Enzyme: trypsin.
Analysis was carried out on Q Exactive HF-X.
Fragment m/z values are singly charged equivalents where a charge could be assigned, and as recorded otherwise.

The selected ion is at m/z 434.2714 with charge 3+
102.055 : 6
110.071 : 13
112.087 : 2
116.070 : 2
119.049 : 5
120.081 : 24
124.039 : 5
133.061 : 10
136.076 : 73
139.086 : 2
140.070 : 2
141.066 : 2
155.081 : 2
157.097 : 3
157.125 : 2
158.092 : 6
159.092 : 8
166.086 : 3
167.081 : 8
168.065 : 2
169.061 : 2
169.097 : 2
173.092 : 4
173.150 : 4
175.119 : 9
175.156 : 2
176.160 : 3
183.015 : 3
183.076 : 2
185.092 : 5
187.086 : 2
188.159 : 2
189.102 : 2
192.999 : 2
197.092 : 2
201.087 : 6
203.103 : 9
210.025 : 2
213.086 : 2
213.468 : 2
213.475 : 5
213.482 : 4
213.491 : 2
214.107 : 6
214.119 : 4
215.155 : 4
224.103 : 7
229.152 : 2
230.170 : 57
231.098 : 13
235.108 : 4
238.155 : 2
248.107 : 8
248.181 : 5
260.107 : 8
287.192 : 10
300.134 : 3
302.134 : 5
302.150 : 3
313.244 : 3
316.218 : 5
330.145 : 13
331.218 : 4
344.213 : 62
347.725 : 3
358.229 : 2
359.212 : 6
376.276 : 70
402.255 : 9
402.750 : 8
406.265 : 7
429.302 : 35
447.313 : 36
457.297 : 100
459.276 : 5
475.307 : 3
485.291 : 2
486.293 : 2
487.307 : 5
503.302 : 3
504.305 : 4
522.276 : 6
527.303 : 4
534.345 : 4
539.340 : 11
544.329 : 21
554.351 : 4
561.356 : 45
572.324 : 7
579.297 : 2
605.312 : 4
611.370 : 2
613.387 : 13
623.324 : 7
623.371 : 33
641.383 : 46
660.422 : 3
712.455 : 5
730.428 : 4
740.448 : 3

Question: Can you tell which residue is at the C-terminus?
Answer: K = lysine.

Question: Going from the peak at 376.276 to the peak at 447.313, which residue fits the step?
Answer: The difference is 71.037, which corresponds to alanine (A), residue mass 71.037.

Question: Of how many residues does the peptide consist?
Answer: It has 8 residues.

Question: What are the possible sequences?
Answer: [TMT6plex]-NIPSVNAK[TMT6plex] 99%

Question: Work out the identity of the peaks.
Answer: 457.297 [b2], 376.276 [y1], 344.213 [b1], 230.170 [cleaved tag], 641.383 [b4], 561.356 [y3], 447.313 [y2], 429.302 [a2], 623.371 [b4-H2O], 544.329 [y3-NH3], 613.387 [a4], 167.081 [int. PS-H2O], 185.092 [int. PS], 316.218 [a1], 712.455 [a5], 730.428 [y5-NH3], 554.351 [b3], 214.119 [int. VN], 740.448 [b5], 157.097 [int. PS-CO], 660.422 [y4]